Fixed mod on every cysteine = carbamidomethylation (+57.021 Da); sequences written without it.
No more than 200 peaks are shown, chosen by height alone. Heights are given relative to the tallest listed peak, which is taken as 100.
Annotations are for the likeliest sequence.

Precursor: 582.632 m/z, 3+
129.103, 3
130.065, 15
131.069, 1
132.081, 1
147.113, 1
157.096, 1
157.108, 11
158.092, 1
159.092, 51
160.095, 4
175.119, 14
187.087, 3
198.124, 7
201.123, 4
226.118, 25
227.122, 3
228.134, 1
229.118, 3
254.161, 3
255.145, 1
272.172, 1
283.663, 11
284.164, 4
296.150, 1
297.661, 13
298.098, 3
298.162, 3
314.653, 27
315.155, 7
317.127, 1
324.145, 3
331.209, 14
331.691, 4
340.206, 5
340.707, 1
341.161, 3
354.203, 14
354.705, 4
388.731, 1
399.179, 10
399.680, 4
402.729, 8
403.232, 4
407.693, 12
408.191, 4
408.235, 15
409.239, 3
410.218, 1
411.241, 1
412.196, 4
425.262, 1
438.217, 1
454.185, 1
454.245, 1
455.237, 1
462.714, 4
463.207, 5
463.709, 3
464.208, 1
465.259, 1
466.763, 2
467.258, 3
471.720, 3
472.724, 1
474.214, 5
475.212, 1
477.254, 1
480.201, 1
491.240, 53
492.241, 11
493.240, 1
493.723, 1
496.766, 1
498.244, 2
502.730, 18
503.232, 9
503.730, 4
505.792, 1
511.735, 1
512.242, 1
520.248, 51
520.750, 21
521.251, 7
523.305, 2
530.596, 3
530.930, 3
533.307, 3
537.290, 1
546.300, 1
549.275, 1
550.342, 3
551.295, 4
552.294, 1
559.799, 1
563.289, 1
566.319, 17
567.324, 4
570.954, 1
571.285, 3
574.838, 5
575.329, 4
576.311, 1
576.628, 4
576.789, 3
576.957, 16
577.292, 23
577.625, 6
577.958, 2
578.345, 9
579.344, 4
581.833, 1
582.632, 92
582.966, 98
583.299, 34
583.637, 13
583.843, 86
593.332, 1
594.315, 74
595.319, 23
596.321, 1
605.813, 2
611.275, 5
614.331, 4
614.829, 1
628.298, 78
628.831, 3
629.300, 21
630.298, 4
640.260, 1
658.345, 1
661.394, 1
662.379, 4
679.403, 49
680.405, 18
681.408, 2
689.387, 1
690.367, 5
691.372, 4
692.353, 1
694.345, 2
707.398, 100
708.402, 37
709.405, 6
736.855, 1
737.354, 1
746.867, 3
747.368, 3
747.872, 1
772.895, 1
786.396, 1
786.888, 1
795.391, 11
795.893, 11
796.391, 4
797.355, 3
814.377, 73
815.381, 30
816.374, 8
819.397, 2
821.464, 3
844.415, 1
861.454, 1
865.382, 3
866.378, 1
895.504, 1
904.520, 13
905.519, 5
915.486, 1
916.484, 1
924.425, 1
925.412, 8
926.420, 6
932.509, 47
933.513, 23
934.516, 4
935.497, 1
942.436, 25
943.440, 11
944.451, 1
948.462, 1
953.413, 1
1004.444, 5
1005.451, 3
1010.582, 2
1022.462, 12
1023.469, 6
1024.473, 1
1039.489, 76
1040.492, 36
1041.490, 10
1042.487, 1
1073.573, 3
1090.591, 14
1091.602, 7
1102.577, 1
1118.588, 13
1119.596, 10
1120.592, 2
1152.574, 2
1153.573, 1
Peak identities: 175.12 -> y1 +R, 331.21 -> y3 +GV, 491.24 -> y4 +C, 628.30 -> y5 +H, 314.65 -> y5 2+, 814.38 -> y6 +W, 407.69 -> y6 2+, 942.44 -> y7 +Q, 471.72 -> y7 2+, 1039.49 -> y8 +P, 520.25 -> y8 2+, 1152.57 -> y9 +L, 576.79 -> y9 2+, 746.87 -> y12 2+ +PGW, 498.24 -> y12 3+, 795.39 -> y13 2+ +P, 530.60 -> y13 3+, 254.16 -> b2 +RP, 408.24 -> b4 +PG, 594.32 -> b5 +W, 297.66 -> b5 2+, 707.40 -> b6 +L, 354.20 -> b6 2+, 402.73 -> b7 2+ +P, 932.51 -> b8 +Q, 466.76 -> b8 2+, 1118.59 -> b9 +W, 559.80 -> b9 2+, 736.86 -> b12 2+ +HCG, 157.11 -> y1-H2O, 158.09 -> y1-NH3, 474.21 -> y4-NH3, 611.28 -> y5-NH3, 797.36 -> y6-NH3, 399.18 -> y6-NH3 2+, 925.41 -> y7-NH3, 463.21 -> y7-NH3 2+, 1022.46 -> y8-NH3, 511.74 -> y8-NH3 2+, 577.29 -> b5-NH3, 689.39 -> b6-H2O, 690.37 -> b6-NH3, 915.49 -> b8-NH3, 566.32 -> a5, 679.40 -> a6, 904.52 -> a8, 1090.59 -> a9, 576.63 -> prec-H2O 3+, 576.96 -> prec-NH3 3+, 582.63 -> prec 3+, 129.10 -> internal GV-CO, 157.10 -> internal GV, 198.12 -> internal PQ-CO, 226.12 -> internal PQ, 296.15 -> internal WH-CO, 298.10 -> internal HC, 317.13 -> internal CGV, 324.15 -> internal WH, 341.16 -> internal PGW, 412.20 -> internal PQW, 438.22 -> internal PPGW, 454.19 -> internal HCGV, 454.25 -> internal PGWL, 551.30 -> internal PPGWL, 159.09 -> Imm-W, 160.10 -> Imm-W 13C, 227.12 -> internal PQ 13C, 298.16 -> b5 2+ 13C, 315.16 -> y5 2+ 13C, 354.71 -> b6 2+ 13C, 399.68 -> y6-NH3 2+ 13C, 403.23 -> b7 2+ 13C, 408.19 -> y6 2+ 13C, 409.24 -> b4 13C, 463.71 -> y7-NH3 2+ 13C, 464.21 -> y7-NH3 2+ 13C2, 492.24 -> y4 13C, 493.24 -> y4 13C2, 512.24 -> y8-NH3 2+ 13C, 520.75 -> y8 2+ 13C, 521.25 -> y8 2+ 13C2, 530.93 -> y13 3+ 13C, 552.29 -> internal PPGWL 13C, 567.32 -> a5 13C, 582.97 -> prec 3+ 13C, 583.30 -> prec 3+ 13C2, 583.64 -> prec 3+ 13C3, 595.32 -> b5 13C, 596.32 -> b5 13C2, 629.30 -> y5 13C, 630.30 -> y5 13C2, 680.41 -> a6 13C, 681.41 -> a6 13C2, 691.37 -> b6-NH3 13C, 708.40 -> b6 13C, 709.41 -> b6 13C2, 737.35 -> b12 2+ 13C, 747.37 -> y12 2+ 13C, 747.87 -> y12 2+ 13C2, 795.89 -> y13 2+ 13C, 796.39 -> y13 2+ 13C2, 815.38 -> y6 13C, 905.52 -> a8 13C, 916.48 -> b8-NH3 13C, 926.42 -> y7-NH3 13C, 933.51 -> b8 13C, 934.52 -> b8 13C2, 943.44 -> y7 13C, 944.45 -> y7 13C2, 1023.47 -> y8-NH3 13C, 1024.47 -> y8-NH3 13C2, 1040.49 -> y8 13C, 1041.49 -> y8 13C2, 1042.49 -> y8 13C3, 1091.60 -> a9 13C, 1119.60 -> b9 13C, 1120.59 -> b9 13C2, 1153.57 -> y9 13C
Candidates, best first:
1) RPPGWLPQWHCGVR, very strong, 99%
Mods: only the fixed ones; Molecular formula: C80H116N26O17S; Share of listed intensity explained: 85%; Bonds covered: 12 of 13; Species: Homo sapiens; Observed mass: 1744.874 Da

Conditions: The material is from Homo sapiens. Sample details: run type: fraction series; strain: Hep3B; material: cells; health: hepatocellular carcinoma; method: Q Exactive, data-dependent LC-MS/MS; fraction: fraction 21. Fragmentation | HCD.